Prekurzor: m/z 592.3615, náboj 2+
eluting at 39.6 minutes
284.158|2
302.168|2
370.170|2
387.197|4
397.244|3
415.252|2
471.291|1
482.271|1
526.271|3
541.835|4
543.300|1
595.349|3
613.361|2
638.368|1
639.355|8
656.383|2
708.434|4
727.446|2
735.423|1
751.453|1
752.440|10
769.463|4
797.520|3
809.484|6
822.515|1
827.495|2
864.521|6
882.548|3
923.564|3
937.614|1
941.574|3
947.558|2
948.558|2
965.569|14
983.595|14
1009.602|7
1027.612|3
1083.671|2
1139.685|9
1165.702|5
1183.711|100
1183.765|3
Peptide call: TVTLLIRPDR (0.99)
PTMs: none; Chemical formula: C52H94N16O15; Error: -0.0 ppm; Share of listed intensity explained: 70%; Measured neutral mass: 1182.708 Da; Residues the ladder does not order: P8-D9
Fragment annotation: 284.158 b3-18; 302.168 b3; 370.170 y3-17; 387.197 y3; 397.244 b4-18; 415.252 b4; 482.271 internal IRPD; 526.271 y4-17; 541.835 y9^2; 543.300 y4; 638.368 y5-18; 639.355 y5-17; 656.383 y5; 751.453 y6-18; 752.440 y6-17; 769.463 y6; 797.520 b7; 882.548 y7; 983.595 y8; 1009.602 b9; 1183.711 prec

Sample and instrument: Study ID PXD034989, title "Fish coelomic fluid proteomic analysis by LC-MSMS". The study characterises the proteome of rainbow trout coelomic fluid and looks for proteins that explain why salmonid eggs stay viable after ovulation. Coelomic fluid from three salmonid species was compared with ovarian fluid from non-salmonid fishes. Rainbow trout coelomic fluid was also fractionated by gel filtration and anion exchange, and the fractions that preserved egg viability were analysed. For digestion, trypsin was used. Spectra from timsTOF Pro.